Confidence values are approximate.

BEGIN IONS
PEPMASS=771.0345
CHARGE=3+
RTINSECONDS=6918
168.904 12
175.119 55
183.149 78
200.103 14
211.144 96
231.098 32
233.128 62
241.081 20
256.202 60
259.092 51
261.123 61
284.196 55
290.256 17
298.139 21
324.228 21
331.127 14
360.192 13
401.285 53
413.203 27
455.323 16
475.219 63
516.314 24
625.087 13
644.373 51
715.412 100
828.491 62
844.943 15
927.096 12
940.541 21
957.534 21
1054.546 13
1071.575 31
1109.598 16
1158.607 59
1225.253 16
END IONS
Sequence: EEFPYVDC(cam)ISNELAQDLIR (99%)
Backbone bonds with an ion: 10 of 18 | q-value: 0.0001 | Source protein: Nucleolar protein 56 (NOP56, Q12460) | Organism: Saccharomyces cerevisiae | Measured neutral mass: 2310.082 Da | Order taken from the database: F3-I9
Peak annotations: 175.119 (y1); 200.103 (int AQ); 231.098 (a2); 233.128 (int PY-CO); 241.081 (b2-H2O); 259.092 (b2); 261.123 (int PY); 331.127 (int SNE); 360.192 (int PYV); 401.285 (y3); 475.219 (int PYVD); 516.314 (y4); 644.373 (y5); 715.412 (y6); 828.491 (y7); 957.534 (y8); 1054.546 (y9-NH3); 1071.575 (y9); 1158.607 (y10)

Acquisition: The sample derives from Saccharomyces cerevisiae. Conditions of this sample: medium: YPD. The proteins underwent trypsin digestion. The data come from Q Exactive HF.